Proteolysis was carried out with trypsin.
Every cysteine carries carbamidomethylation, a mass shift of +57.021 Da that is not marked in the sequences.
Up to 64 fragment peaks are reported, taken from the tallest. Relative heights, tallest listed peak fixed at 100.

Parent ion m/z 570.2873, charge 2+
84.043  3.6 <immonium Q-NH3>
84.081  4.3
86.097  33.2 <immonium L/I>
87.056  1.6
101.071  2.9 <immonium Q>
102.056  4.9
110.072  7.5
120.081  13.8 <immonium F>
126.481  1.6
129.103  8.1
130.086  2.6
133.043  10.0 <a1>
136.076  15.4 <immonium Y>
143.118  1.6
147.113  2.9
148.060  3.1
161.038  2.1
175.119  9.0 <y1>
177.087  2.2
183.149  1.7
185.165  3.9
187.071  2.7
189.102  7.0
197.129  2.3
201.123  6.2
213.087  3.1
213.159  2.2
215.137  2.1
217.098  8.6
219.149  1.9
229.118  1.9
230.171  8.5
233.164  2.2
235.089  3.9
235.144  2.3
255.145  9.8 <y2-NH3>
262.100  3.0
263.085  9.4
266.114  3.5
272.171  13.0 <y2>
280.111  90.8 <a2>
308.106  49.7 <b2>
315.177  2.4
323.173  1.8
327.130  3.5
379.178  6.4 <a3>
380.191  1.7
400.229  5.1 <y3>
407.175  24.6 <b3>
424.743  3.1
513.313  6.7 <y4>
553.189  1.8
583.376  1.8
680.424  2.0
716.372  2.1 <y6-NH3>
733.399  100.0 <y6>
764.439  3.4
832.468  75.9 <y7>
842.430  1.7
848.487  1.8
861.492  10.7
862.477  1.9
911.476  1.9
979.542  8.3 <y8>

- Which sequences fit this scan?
  CFVYGLQPR
Confidence: 99%
Alternative assignments: nothing close

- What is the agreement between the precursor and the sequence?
  The theoretical value, m/z 570.2870, yields a relative error of +0.6 ppm.

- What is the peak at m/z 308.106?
  The ion at m/z 308.106 is b2, corresponding to the first 2 residues (CF), charge 1+.

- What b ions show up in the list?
  b2 and b3.

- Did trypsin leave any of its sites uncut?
  The peptide contains none.